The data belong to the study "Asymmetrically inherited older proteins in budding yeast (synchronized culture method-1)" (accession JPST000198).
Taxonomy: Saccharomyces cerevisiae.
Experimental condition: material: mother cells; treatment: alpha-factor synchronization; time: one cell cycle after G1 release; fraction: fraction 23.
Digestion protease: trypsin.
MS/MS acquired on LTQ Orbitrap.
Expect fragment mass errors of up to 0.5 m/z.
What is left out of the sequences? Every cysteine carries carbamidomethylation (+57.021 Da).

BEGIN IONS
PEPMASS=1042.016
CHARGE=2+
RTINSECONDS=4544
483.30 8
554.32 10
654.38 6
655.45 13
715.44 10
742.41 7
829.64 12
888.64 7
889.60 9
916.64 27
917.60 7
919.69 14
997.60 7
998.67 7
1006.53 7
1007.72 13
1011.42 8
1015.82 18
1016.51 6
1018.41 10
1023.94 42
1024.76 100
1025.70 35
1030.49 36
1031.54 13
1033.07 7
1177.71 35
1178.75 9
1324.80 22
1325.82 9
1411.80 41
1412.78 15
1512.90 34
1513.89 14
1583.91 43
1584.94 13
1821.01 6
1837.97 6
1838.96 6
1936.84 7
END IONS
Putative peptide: AGNTGVATSFFNSNNQNIVK (confidence 99%)
Mods: none
Formula: C89H139N27O31
Taxon: Saccharomyces cerevisiae
Observed mass: 2082.017 Da
Assigned peaks: 483.30 [b6-NH3] | 554.32 [b7-NH3] | 654.38 [b8-H2O] | 655.45 [b8-NH3] | 715.44 [y6] | 742.41 [b9-NH3] | 829.64 [y7] | 888.64 [b10-H2O] | 889.60 [b10-NH3] | 916.64 [y8] | 917.60 [y8 iso1] | 997.60 [y19-H2O++] | 1006.53 [y19++] | 1030.49 [y9] | 1031.54 [y9 iso1] | 1033.07 [p-H2O++] | 1177.71 [y10] | 1178.75 [y10 iso1] | 1324.80 [y11] | 1325.82 [y11 iso1] | 1411.80 [y12] | 1412.78 [y12 iso1] | 1512.90 [y13] | 1513.89 [y13 iso1] | 1583.91 [y14] | 1584.94 [y14 iso1] | 1821.01 [b18-NH3] | 1837.97 [b18] | 1838.96 [b18 iso1] | 1936.84 [b19]